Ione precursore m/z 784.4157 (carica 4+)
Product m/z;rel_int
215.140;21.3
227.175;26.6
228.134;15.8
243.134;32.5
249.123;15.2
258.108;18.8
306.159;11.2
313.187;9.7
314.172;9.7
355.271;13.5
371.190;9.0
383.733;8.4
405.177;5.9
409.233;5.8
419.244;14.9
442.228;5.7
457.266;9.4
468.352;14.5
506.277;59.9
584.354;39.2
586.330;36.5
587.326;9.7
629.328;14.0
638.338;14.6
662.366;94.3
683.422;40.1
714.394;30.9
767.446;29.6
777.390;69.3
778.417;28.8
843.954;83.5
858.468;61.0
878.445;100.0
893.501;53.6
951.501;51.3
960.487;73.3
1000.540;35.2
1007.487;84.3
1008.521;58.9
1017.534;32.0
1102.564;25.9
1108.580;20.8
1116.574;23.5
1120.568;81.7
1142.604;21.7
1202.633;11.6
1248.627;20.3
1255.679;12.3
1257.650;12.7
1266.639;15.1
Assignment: KIIITEDGEFKALQEWILETDGVSLMR (confidence 0.90)
Monoisotopic mass: 3133.6369 Da
Error: -1.0 ppm
Backbone bonds with an ion: 12 of 26
From protein: DNA-directed RNA polymerase II subunit RPB1 (Polr2a, P08775)
Location: 1319-1345
Taxon: Mus musculus
Order not fixed by the main ion series: K1-I3, T5-E15, G22-V23, M26-R27
Interpreted peaks:
878.45	y8+
662.37	y6+
1007.49	y9+
1120.57	y10+
777.39	y7+
858.47	b15++
506.28	y4+
951.50	b16++
243.13	internal LE
227.18	internal II
1102.56	y10-H2O+
215.14	internal IT
258.11	internal QE
419.24	y3+
468.35	b4+
355.27	b3+
306.16	y2+
587.33	y5-H2O+
313.19	internal ALQ
457.27	internal IITE
371.19	internal LQE
442.23	internal ALQE

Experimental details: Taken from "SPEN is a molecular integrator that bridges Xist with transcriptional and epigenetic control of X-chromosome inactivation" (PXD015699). Sample source (organism): Mus musculus. Sample conditions: material: nuclear extract; extract: GFP-trap immunoprecipitate. Proteins were cut into peptides with trypsin. Mass spectrometer: Q Exactive HF-X. Fragmentation method: HCD.